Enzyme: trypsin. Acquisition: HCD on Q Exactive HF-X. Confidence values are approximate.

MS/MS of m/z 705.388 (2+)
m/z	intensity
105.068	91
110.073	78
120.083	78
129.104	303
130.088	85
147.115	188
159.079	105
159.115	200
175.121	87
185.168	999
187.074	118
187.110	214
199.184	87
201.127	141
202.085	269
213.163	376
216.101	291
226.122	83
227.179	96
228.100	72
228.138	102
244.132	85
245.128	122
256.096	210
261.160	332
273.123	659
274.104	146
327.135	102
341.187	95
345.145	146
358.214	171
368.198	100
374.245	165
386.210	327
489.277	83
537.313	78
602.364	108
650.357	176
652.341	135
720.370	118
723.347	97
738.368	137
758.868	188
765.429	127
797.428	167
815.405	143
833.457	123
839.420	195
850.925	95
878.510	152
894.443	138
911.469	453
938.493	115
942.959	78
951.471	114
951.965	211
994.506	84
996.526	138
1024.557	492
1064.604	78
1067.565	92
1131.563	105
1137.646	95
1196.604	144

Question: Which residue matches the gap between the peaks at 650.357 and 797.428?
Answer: The peaks are 147.071 apart, matching phenylalanine (F) with residue mass 147.068.

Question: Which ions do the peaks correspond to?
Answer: 175.12 (y1 +R), 650.36 (y6), 797.43 (y7 +F), 911.47 (y8 +N), 1024.56 (y9 +I), 1137.65 (y10 +I), 202.09 (b3 +SGG), 273.12 (b4 +A), 386.21 (b5 +I), 358.21 (y3-17), 894.44 (y8-17), 368.20 (b5-18), 245.13 (a4), 120.08 (Imm-F)

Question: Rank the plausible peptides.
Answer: SGGAIINFSTSVTR, 0.90
Apparently also in the isolation window: SQEAYLAMELEK (2+), giving 147.12 (y1), 216.10 (b2), 345.15 (b3), 720.37 (y6), 833.46 (y7), 996.53 (y8), 1067.57 (y9), 1196.60 (y10)